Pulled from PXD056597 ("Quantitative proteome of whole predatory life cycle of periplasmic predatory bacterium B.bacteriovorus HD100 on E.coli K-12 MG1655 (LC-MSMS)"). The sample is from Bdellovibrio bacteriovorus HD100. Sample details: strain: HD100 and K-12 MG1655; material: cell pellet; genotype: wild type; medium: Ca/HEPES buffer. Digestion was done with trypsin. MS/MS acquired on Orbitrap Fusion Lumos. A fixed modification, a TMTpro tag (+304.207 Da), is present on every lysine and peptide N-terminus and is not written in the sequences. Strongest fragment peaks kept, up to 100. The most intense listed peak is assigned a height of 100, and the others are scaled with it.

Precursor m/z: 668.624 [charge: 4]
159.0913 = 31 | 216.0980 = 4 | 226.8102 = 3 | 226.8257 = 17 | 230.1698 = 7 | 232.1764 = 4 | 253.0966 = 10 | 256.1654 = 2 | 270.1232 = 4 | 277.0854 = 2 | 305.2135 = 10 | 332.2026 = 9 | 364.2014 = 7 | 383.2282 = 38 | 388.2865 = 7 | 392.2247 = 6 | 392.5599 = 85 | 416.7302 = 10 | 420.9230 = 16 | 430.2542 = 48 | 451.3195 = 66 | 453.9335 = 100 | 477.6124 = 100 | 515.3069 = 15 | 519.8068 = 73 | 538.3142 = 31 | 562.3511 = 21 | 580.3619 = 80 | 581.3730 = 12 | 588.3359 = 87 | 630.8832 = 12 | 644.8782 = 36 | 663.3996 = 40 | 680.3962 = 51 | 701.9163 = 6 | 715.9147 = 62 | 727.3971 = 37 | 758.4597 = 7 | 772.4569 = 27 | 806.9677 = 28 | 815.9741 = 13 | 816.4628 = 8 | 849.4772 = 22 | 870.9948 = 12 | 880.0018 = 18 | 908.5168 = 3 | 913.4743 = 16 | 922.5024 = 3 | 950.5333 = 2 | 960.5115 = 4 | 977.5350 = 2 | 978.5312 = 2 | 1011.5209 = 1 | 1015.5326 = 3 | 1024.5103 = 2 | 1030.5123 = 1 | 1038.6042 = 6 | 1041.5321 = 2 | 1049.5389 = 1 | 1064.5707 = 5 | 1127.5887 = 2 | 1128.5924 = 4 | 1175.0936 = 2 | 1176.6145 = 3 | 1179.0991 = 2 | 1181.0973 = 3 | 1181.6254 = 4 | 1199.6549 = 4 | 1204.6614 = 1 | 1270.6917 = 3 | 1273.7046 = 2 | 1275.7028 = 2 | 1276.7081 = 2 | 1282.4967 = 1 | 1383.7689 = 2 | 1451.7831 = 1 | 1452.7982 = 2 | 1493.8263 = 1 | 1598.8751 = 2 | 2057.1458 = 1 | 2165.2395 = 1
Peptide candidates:
* GEKDHLAALSQWM(ox)EK (firm)
Intensity explained: 81%
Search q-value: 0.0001
Protein: Asparaginase (Bd2485, Q6MKB9)
Position in protein: 112-126
Protein's organism: Bdellovibrio bacteriovorus
Ions assigned: 159.0913 [Imm-W], 216.0980 [SQ internal], 256.1654 [LAA internal], 277.0854 [M(ox)E internal], 305.2135 [tag ion], 332.2026 [y3-CH4SO 2+], 364.2014 [y3 2+], 392.5599 [b5 3+], 430.2542 [b6 3+], 451.3195 [y1], 453.9335 [b7 3+], 477.6124 [b8 3+], 515.3069 [b9 3+], 519.8068 [b4 2+], 562.3511 [y2-H2O], 580.3619 [y2], 588.3359 [b5 2+], 644.8782 [b6 2+], 663.3996 [y3-CH4SO], 680.3962 [b7 2+], 715.9147 [b8 2+], 727.3971 [y3], 772.4569 [b9 2+], 806.9677 [b10-H2O 2+], 815.9741 [b10 2+], 849.4772 [y4-CH4SO], 870.9948 [b11-H2O 2+], 880.0018 [b11 2+], 913.4743 [y4], 977.5350 [y5-CH4SO], 978.5312 [y5-CH4SO isotope], 1024.5103 [y5-NH3], 1038.6042 [b4], 1041.5321 [y5], 1064.5707 [y6-CH4SO]